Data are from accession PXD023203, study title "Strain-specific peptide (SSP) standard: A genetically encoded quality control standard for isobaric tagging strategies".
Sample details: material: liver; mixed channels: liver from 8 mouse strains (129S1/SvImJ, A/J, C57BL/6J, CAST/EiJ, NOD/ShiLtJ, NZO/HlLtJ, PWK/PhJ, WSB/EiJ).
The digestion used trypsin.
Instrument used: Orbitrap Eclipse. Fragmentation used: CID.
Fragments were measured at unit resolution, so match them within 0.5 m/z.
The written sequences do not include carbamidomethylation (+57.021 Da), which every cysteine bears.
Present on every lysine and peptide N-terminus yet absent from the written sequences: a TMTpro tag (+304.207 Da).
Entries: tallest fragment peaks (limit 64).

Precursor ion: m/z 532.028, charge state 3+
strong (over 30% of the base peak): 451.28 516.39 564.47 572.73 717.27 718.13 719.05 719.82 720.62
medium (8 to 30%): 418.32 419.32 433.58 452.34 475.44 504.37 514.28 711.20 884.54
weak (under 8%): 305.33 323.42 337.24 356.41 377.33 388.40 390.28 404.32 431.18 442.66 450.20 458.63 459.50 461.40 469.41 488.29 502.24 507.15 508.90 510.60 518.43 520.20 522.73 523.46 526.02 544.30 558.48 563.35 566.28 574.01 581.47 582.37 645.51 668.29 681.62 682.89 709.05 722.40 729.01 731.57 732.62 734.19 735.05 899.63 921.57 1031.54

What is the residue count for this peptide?
8 residues.

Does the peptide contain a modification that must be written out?
None to report.

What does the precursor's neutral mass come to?
Mass (neutral) 1593.062 Da, computed as (m/z − 1.00728) × 3.

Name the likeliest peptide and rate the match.
VIRPLFLK (prob. 0.90)

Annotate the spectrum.
451.28 [y_1]; 564.47 [y_2]; 711.20 [y_3]; 921.57 [y_5]; 461.40 [y_5^2+]; 404.32 [b_1]; 572.73 [b_7^2+]; 645.51 [a_3]; 452.34 [y_1 isotope]

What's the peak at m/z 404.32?
m/z 404.32 is b_1: the first residue (V), charge 1+.